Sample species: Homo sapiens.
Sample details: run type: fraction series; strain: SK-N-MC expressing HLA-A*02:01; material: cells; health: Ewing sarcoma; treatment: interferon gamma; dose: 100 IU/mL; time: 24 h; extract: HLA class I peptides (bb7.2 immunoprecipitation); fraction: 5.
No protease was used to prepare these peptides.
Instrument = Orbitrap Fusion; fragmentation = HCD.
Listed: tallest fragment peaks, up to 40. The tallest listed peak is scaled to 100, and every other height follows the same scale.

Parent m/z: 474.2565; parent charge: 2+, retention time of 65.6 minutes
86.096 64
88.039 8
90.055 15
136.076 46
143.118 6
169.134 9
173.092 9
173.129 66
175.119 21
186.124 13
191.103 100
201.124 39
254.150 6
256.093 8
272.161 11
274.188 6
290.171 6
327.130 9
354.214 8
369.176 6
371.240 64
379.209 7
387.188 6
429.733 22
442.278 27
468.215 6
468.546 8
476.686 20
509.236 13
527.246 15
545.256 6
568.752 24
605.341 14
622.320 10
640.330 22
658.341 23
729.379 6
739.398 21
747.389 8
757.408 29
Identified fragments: 90.055 is y1; 191.103 is y2; 290.171 is y3; 747.389 is y8; 201.124 is b2; 272.161 is b3; 387.188 is b4; 545.256 is b6; 658.341 is b7; 757.408 is b8; 173.092 is y2-H2O; 729.379 is y8-H2O; 254.150 is b3-H2O; 369.176 is b4-H2O; 527.246 is b6-H2O; 640.330 is b7-H2O; 739.398 is b8-H2O; 173.129 is a2; 86.096 is Imm-L/I; 88.039 is Imm-D
Ranked matches:
1. SLADGTIVTA 0.99
Mass error: +1.4 ppm
Explained intensity: 58%
Backbone bonds with an ion: 7 of 9
Protein: Nuclear receptor coactivator 3 (NCOA3, Q9Y6Q9)
Location: 336-345
Taxon: Homo sapiens
Neutral mass: 946.498 Da